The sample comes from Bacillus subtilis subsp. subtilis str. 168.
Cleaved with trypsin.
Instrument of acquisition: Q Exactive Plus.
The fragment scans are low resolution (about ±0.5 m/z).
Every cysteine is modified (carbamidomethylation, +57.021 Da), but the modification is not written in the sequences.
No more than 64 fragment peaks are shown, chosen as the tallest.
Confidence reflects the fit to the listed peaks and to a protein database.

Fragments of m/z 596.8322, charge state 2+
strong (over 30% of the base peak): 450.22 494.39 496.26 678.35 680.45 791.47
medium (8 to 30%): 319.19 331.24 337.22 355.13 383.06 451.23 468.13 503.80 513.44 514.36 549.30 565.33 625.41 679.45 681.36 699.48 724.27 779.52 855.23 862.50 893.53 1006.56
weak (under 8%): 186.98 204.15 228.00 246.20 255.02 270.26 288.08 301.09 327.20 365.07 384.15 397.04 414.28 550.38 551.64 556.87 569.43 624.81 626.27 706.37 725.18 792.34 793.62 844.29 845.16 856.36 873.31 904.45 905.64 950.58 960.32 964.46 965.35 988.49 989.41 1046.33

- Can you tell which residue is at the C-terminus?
  That is lysine (K).

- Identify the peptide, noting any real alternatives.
  SVLNVSVYPSK
Certainty: very high, 99%

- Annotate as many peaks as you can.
  331.24,y3
414.28,b4
494.39,y4
496.26,b5-NH3
503.80,y9^2
513.44,b5
680.45,y6
681.36,y6 isotope
699.48,b7
779.52,y7
862.50,b8
893.53,y8
1006.56,y9

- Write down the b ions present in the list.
  b4, b5, b7 and b8.

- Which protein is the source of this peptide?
  Cell wall-associated protease (wprA, P54423), residues 83 to 93.

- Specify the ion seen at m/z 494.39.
  The ion observed at m/z 494.39 is y4. It represents the last 4 residues (YPSK), charge 1+.

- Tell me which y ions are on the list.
  y3, y4, y6, y7, y8 and y9.